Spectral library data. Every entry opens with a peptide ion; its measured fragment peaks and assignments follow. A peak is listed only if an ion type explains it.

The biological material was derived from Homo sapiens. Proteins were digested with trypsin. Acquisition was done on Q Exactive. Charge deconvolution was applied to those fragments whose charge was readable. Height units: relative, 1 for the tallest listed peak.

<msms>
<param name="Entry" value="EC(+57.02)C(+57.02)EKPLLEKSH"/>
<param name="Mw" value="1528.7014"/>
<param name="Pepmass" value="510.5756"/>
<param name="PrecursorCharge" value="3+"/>
<mass>110.071 133.043 156.077 225.099 243.109 262.083 272.070 290.080 371.203 412.236 432.100 482.233 500.245 613.328 726.416 823.462 899.380</mass>
<relInt>1.00 0.62 0.77 0.25 0.52 0.13 0.25 0.45 0.22 0.06 0.07 0.15 0.33 0.28 0.05 0.30 0.05</relInt>
<annotation>"immonium H" "immonium C(cam)" "y1" "y2-H2O" "y2" "a2" "b2-H2O" "b2" "y3" "y7++" "b3-H2O" "y4-H2O" "y4" "y5" "y6" "y7" "b7-H2O"</annotation>
</msms>
Estimated confidence: very strong, 99%

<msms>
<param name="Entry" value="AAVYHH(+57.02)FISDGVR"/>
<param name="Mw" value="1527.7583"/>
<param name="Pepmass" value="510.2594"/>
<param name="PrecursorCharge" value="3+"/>
<mass>110.071 112.087 115.087 120.081 136.076 143.081 143.118 157.108 158.092 171.112 175.119 201.123 242.149 272.124 301.129 331.208 332.144 494.255 533.272 793.416 987.489 1124.556 1287.619 1386.681</mass>
<relInt>0.30 0.04 0.72 0.14 1.00 0.37 0.20 0.03 0.07 0.10 0.54 0.08 0.10 0.04 0.09 0.61 0.03 0.08 0.17 0.10 0.05 0.44 0.39 0.15</relInt>
<annotation>"immonium H" "immonium R-NH3" "a2" "immonium F" "immonium Y" "b2" "int. AV-CO" "y1-H2O" "y1-NH3" "int. AV" "y1" "int. IS" "b3" "int. DGV" "int. YH" "y3" "int. HH(+57.02)" "y8++" "y5" "y7" "y8" "y9" "y10" "y11"</annotation>
</msms>
Estimated confidence: strong, 90%